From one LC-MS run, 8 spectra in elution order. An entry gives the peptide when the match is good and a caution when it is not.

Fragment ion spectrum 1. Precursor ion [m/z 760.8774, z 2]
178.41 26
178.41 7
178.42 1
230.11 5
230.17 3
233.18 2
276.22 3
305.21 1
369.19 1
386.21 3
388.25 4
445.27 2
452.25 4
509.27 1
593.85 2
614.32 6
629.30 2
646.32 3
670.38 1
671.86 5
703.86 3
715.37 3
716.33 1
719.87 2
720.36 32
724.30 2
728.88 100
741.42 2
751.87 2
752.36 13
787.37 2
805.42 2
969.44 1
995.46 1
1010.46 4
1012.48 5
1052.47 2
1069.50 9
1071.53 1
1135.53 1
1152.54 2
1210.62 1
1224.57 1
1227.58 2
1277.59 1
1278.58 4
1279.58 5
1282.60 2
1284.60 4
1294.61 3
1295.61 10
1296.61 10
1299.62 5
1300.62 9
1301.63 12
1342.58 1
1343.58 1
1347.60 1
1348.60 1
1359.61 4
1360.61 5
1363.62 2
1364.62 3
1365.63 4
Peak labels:
mz,ion
230.11,y2
305.21,cleaved tag
369.19,y3-NH3
386.21,y3
445.27,b2-CH4SO
452.25,b1
509.27,b2
629.30,y6
646.32,b11²⁺
670.38,b5-CH4SO
716.33,y7
728.88,precursor-CH4SO²⁺
741.42,b6-CH4SO
751.87,precursor-H2O²⁺
752.36,precursor-NH3²⁺
787.37,y8
805.42,b6
995.46,y11-NH3
1012.48,y11
1052.47,y12-NH3
1069.50,y12
1071.53,b10-CH4SO
1135.53,b10
Possible peptides:
* (+304.21)-M(+15.99)GPGAASGGERPN - 90%
Modified residues: a TMTpro tag on the N-terminus and oxidation on M1; Formula: C55[13C]7H102N18[15N]2O22S; Backbone bonds with an ion: 7 of 12; Measured neutral mass: 1519.740 Da

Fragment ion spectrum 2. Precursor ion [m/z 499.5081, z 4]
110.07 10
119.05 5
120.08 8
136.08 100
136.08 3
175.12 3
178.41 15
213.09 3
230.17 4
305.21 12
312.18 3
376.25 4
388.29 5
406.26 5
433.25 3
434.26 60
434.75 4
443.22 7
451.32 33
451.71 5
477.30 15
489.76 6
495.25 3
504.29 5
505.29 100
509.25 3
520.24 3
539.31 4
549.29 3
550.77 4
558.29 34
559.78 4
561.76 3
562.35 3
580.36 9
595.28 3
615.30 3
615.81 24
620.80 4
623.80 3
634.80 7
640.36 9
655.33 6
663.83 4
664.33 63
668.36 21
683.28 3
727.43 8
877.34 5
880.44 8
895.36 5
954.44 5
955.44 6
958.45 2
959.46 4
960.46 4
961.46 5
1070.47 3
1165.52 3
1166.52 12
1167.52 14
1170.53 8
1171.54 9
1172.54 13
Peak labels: no assignments
Possible peptides: unidentified
Measured neutral mass: 1994.003 Da

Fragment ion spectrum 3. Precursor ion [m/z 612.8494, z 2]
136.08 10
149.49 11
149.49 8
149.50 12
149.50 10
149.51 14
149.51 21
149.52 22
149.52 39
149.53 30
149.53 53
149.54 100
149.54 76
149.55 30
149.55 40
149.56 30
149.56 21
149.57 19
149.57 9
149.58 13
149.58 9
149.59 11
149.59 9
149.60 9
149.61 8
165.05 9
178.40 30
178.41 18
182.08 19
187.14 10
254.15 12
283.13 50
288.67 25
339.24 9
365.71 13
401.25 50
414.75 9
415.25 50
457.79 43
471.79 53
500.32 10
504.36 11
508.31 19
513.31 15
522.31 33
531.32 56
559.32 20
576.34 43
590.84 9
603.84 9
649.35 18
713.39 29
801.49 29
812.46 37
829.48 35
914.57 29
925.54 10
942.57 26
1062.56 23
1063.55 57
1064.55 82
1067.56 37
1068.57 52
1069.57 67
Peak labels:
mz,ion
136.08,immonium Y
182.08,y1
254.15,int. PGV
283.13,y2
365.71,b4²⁺
415.25,b5²⁺
471.79,b6²⁺
513.31,b7-H2O²⁺
522.31,b7²⁺
559.32,b2-NH3
576.34,b2
603.84,precursor-H2O²⁺
649.35,y6
713.39,b4-NH3
801.49,a5
812.46,b5-NH3
829.48,b5
914.57,a6
925.54,b6-NH3
942.57,b6
Possible peptides:
* (+304.21)-RDPGVITY - 95%
Modified residues: a TMTpro tag on the N-terminus; Formula: C49[13C]7H90N12[15N]2O16; Backbone bonds with an ion: 5 of 7; Measured neutral mass: 1223.684 Da

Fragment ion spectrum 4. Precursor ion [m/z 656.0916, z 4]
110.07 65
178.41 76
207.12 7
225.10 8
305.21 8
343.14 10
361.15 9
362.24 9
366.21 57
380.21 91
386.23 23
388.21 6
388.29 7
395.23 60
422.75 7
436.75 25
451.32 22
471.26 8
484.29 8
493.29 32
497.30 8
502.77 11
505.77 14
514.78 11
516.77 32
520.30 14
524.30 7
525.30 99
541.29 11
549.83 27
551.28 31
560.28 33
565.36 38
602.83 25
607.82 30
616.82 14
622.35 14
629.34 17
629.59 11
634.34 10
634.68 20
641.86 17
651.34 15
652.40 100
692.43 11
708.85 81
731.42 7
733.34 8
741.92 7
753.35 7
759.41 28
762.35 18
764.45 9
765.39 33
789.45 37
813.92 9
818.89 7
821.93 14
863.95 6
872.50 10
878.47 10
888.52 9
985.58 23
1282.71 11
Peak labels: no assignments
Possible peptides: unidentified
Measured neutral mass: 2620.337 Da

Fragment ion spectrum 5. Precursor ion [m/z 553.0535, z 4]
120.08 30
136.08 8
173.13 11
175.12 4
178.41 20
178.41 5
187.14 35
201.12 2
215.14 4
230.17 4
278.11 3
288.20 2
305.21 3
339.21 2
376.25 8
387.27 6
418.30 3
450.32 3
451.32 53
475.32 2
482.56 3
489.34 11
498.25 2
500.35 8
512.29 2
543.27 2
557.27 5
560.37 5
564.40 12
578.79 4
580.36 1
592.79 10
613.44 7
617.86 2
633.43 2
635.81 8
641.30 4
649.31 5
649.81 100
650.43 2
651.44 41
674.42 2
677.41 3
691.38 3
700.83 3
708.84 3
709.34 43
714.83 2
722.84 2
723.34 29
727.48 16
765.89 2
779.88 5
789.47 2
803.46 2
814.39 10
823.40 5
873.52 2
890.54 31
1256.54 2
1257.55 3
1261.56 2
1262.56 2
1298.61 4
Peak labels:
mz,ion
120.08,immonium F
305.21,cleaved tag
376.25,b1
451.32,y1
489.34,b2
560.37,b3
564.40,y2
633.43,y3-H2O
651.44,y3
674.42,b4
1298.61,b9
Possible peptides:
* (+304.21)-AIANEC(+57.02)QANFISIK(+304.21) + a sodium ion in place of a proton (+21.982 Da) (site open) - 90%
Measured neutral mass: 2208.185 Da

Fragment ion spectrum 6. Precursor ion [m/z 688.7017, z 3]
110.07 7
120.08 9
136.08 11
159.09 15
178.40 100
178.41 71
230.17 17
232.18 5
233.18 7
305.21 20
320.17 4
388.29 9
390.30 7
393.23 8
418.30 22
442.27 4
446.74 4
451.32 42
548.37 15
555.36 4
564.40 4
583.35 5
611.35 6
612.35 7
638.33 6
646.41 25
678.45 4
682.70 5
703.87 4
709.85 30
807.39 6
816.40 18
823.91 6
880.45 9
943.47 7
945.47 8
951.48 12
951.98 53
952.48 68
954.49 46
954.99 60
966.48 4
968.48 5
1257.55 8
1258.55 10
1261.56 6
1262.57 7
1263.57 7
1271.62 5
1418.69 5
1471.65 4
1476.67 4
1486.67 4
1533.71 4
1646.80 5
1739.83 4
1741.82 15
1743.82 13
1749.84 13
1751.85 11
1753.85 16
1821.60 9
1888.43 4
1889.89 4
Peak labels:
mz,ion
120.08,immonium F
136.08,immonium Y
305.21,cleaved tag
390.30,a1
418.30,b1
451.32,y1
646.41,b3
682.70,precursor-H2O³⁺
709.85,y8²⁺
823.91,y10²⁺
1271.62,y7
1418.69,y8
1533.71,y9
1646.80,y10
Possible peptides:
* (+304.21)-LLDFSYEQYQK(+304.21) with a sodium ion in place of a proton (+21.982 Da); the site is not settled - 90%
Measured neutral mass: 2063.083 Da

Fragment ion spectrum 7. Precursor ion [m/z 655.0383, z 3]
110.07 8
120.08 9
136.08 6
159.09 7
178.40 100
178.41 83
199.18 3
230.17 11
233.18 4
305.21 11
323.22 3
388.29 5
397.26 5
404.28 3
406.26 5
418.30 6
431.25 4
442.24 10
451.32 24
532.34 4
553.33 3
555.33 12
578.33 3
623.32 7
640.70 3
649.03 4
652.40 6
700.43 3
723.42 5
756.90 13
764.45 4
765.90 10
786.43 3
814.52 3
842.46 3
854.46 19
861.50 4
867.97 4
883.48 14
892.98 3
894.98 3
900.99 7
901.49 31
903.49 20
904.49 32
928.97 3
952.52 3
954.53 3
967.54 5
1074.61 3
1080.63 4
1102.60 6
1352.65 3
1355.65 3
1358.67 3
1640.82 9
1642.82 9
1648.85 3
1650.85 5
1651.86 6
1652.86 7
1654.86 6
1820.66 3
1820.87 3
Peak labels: no assignments
Possible peptides: unknown
Measured neutral mass: 1962.093 Da

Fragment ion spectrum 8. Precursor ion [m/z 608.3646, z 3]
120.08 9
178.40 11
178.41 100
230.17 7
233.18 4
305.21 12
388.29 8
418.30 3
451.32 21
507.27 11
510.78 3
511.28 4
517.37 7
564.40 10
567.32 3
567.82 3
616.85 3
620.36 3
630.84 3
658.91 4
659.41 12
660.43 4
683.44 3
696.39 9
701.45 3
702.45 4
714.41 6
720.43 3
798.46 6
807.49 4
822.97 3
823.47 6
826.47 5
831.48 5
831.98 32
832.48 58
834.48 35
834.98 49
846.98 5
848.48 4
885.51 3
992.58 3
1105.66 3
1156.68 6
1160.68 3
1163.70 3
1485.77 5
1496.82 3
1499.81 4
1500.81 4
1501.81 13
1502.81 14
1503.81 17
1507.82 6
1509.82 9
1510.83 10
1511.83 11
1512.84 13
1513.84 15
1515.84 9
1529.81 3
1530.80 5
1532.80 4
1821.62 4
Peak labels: no assignments
Possible peptides: no reliable match
Measured neutral mass: 1822.072 Da

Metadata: The sample derives from Homo sapiens. The digestion used trypsin. Which instrument and fragmentation? Orbitrap Fusion Lumos and HCD.